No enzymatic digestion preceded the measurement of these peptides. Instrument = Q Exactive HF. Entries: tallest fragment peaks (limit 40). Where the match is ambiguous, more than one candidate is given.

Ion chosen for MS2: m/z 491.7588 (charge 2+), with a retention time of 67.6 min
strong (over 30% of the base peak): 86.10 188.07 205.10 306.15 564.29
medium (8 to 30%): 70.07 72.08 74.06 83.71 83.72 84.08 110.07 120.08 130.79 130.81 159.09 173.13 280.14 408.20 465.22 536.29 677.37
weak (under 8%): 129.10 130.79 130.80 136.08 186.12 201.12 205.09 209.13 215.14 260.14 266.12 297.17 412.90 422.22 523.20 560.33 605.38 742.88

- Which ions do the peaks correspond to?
  205.10: y1 +W; 306.15: y2 +T; 280.14: b3 +AAH; 408.20: b4 +Q; 465.22: b5 +G; 564.29: b6 +V; 677.37: b7 +I; 536.29: a6; 215.14: int(IT); 266.12: int(HQ); 422.22: int(HQGV); 72.08: imm(V); 74.06: imm(T); 86.10: imm(L/I); 110.07: imm(H); 159.09: imm(W)

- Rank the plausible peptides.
  AAHQGVITW [firm]

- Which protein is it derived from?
  Receptor-type tyrosine-protein phosphatase C (PTPRC, P08575), residues 404 to 412.

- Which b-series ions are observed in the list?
  b3, b4, b5, b6 and b7.